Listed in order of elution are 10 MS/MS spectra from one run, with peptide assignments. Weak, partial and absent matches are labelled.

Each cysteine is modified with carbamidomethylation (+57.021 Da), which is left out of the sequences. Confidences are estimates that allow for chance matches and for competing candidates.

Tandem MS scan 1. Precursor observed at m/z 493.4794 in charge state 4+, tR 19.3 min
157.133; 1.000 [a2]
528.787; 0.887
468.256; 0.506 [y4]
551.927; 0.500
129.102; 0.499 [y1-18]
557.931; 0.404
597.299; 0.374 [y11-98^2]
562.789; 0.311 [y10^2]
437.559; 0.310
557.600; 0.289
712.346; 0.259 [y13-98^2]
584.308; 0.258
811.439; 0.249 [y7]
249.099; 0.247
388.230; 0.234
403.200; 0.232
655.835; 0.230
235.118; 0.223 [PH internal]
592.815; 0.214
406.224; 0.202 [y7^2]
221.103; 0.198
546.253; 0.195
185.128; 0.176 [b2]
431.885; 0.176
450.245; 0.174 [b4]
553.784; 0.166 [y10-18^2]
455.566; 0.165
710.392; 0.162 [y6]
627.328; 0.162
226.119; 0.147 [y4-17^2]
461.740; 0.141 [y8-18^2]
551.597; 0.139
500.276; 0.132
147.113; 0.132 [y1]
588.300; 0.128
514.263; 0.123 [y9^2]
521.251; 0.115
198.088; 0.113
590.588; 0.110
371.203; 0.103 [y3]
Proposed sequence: ALQHTES[Phospho]PSETNKPHSK
Confidence: 95%
Also possible: none
Modified residues: phosphorylation on S7 | Calculated mass: 1969.8895 Da | Mass error: -0.5 ppm

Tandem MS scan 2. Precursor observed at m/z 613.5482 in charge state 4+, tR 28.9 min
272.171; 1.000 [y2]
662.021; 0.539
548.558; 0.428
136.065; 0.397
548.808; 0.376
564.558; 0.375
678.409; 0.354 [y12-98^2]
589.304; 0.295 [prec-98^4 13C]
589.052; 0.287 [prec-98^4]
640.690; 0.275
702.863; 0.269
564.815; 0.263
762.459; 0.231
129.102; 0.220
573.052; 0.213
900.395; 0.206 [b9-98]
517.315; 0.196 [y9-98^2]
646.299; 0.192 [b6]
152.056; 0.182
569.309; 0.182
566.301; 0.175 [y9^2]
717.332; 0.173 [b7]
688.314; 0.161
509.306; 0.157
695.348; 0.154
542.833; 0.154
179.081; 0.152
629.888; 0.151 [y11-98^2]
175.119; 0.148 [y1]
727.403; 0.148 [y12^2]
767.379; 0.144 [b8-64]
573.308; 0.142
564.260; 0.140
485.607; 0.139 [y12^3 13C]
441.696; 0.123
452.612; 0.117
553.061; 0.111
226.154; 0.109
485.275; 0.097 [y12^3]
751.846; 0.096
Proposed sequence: RVGM[Oxidation]ADANS[Phospho]PPKPLSKPRT[Phospho]PR
Confidence: 70%
Also possible: RVGM[Oxidation]ADANS[Phospho]PPKPLS[Phospho]KPRTPR 15%

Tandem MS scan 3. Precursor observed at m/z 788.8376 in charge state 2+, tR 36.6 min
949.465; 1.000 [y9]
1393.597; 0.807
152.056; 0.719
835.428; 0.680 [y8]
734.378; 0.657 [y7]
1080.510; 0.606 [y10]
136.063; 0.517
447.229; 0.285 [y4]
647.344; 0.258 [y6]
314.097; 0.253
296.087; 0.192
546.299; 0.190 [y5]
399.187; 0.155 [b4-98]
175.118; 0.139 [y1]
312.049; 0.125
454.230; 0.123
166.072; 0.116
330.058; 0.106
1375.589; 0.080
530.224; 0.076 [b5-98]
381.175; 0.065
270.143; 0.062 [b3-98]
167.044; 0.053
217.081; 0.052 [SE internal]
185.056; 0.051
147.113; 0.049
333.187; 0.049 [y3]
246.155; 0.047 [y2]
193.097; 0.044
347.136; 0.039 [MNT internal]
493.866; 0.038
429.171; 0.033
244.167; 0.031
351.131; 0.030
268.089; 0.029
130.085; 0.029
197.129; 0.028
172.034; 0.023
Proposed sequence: LS[Phospho]SEMNTSTVNSAR
Confidence: 65%
Also possible: LSS[Phospho]EMNTSTVNSAR 30%

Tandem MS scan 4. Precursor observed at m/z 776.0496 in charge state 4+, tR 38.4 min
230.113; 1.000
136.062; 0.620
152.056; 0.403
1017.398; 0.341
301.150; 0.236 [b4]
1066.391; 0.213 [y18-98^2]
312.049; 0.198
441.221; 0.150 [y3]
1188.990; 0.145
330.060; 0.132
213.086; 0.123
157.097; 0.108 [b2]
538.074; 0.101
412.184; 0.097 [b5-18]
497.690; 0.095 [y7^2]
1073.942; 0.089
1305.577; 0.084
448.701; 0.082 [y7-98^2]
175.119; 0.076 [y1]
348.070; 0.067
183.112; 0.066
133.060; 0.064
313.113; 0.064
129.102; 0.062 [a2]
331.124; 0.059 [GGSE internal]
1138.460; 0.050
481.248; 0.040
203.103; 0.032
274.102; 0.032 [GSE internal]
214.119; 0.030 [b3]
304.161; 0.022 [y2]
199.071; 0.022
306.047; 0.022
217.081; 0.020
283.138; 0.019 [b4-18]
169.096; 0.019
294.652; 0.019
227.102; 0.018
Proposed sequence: VGGSEVTELS[Phospho]GSGHDSSYYDDRS[Phospho]DHER
Confidence: 20%
Also possible: VGGSEVTELSGS[Phospho]GHDSSYYDDRS[Phospho]DHER 20%; VGGSEVTELSGSGHDS[Phospho]SYYDDRS[Phospho]DHER 15%; VGGSEVTELSGSGHDSS[Phospho]YYDDRS[Phospho]DHER 15%

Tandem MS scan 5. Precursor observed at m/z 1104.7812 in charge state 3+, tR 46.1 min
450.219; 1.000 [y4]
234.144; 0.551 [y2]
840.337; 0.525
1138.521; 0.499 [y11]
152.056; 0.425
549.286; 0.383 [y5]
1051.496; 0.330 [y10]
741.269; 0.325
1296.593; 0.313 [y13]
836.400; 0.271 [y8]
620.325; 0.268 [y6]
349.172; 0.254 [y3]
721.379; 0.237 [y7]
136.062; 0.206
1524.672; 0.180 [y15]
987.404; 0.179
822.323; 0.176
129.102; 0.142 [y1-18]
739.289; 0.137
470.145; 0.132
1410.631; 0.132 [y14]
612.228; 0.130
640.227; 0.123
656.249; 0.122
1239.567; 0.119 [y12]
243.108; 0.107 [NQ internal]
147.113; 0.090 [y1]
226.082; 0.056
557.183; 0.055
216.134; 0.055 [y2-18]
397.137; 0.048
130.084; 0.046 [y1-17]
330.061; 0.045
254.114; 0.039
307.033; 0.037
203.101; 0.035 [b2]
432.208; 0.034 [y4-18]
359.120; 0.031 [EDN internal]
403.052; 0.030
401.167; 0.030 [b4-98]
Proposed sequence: TTS[Phospho]EDNEVFGEADANQNNGTSSQDTAVTDSK
Confidence: 85%
Also possible: TT[Phospho]SEDNEVFGEADANQNNGTSSQDTAVTDSK 10%
Modified residues: phosphorylation on S3 | Calculated mass: 3311.3223 Da | Mass error: -0.2 ppm

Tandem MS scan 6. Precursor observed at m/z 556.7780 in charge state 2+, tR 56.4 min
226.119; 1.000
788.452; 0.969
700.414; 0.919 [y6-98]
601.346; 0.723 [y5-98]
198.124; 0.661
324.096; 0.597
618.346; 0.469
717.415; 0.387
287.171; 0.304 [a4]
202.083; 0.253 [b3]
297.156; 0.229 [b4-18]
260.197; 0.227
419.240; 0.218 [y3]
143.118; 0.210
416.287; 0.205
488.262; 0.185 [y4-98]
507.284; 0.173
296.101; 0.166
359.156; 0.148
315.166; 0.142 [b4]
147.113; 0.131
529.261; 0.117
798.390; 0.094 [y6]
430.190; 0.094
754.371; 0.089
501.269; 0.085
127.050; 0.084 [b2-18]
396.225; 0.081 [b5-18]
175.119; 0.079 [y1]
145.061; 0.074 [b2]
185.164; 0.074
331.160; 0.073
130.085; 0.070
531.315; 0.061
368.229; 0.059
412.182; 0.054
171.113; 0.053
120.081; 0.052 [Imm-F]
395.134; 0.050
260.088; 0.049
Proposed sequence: SGGIVIS[Phospho]PFR
Confidence: 99%
Also possible: none
Modified residues: phosphorylation on S7 | Calculated mass: 1111.5427 Da | Mass error: -1.1 ppm

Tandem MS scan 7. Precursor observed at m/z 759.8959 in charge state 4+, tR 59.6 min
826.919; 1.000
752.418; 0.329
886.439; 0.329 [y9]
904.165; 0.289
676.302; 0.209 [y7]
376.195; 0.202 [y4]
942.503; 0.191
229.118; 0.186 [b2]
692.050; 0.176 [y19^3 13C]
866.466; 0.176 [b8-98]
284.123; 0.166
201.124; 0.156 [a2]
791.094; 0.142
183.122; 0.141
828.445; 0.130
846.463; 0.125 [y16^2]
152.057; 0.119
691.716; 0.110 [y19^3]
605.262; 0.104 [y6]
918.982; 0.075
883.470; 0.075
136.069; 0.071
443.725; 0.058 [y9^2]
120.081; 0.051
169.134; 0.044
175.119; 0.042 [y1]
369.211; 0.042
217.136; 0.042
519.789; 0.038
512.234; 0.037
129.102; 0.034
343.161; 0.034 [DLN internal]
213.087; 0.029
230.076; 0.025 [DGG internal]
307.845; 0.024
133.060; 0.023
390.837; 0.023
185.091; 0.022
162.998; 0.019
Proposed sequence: IDLNLDIS[Phospho]PQRPRPTLQLPLANDGGSR
Confidence: 85%
Also possible: none
Modified residues: phosphorylation on S8 | Calculated mass: 3035.5553 Da | Mass error: -0.3 ppm

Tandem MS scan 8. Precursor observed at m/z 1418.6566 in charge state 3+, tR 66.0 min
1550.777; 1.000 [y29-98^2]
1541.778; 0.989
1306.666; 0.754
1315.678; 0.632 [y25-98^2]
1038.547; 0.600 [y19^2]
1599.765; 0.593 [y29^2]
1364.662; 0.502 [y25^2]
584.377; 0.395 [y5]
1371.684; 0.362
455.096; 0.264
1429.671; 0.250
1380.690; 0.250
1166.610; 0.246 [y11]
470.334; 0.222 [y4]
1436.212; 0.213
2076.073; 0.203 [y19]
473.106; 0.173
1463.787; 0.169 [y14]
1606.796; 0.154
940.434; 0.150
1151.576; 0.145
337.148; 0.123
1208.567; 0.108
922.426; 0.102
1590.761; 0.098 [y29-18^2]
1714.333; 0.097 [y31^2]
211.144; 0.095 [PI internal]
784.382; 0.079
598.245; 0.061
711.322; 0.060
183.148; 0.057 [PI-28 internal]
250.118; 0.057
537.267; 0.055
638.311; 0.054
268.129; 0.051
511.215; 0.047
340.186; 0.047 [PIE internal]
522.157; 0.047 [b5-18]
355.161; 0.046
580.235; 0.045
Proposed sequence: SSS[Phospho]PTSSLTQPIEMPTLSSS[Phospho]PTEERPTVGPGQQDNPLLK
Confidence: 20%
Also possible: SSS[Phospho]PTSSLTQPIEMPTLS[Phospho]SSPTEERPTVGPGQQDNPLLK 5%

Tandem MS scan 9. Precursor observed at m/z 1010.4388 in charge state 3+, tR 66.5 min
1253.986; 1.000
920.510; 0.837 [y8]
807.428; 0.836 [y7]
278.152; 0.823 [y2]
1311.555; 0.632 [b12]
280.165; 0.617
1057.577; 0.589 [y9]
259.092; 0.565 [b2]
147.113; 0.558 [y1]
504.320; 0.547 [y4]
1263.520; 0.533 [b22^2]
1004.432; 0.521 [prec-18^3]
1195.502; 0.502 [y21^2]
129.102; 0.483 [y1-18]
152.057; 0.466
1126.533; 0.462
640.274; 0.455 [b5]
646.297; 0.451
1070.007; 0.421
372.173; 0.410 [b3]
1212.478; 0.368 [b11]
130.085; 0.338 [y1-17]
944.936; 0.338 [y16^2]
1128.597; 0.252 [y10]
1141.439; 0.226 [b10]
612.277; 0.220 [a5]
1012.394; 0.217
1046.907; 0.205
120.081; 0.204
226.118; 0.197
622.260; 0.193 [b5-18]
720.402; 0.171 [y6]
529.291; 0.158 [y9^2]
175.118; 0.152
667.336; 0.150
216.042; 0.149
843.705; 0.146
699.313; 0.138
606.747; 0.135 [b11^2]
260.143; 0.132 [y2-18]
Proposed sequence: EELMHGEEADAVYES[Phospho]MAHLSTDLLMK
Confidence: 80%
Also possible: EELMHGEEADAVY[Phospho]ESMAHLSTDLLMK 20%

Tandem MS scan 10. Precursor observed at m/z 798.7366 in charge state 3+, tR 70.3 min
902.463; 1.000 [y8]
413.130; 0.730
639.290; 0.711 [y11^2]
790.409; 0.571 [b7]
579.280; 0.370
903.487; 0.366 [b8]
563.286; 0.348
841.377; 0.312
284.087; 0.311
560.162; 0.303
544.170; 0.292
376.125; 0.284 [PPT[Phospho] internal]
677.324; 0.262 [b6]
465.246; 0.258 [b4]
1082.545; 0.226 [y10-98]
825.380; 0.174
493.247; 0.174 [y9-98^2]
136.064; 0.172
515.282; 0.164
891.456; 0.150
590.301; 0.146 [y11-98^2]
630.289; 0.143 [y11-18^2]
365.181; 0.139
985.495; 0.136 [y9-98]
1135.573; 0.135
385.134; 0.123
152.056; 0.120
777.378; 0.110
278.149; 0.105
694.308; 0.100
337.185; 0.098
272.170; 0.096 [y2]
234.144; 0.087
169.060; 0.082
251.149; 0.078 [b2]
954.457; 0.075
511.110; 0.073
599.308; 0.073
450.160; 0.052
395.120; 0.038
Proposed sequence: HLDVPDIIITPPT[Phospho]PTGMMLPR
Confidence: 95%
Also possible: none
Modified residues: phosphorylation on T13 | Calculated mass: 2393.1888 Da | Mass error: -0.4 ppm

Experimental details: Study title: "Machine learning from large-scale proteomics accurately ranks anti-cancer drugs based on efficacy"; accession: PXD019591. Taxon: Homo sapiens. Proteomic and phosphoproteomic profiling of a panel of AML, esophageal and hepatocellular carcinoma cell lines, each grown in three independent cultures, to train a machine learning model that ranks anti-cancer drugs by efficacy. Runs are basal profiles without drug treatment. Experimental condition: material: cancer cell line. Protein digestion was performed with trypsin. MS used: Q Exactive Plus.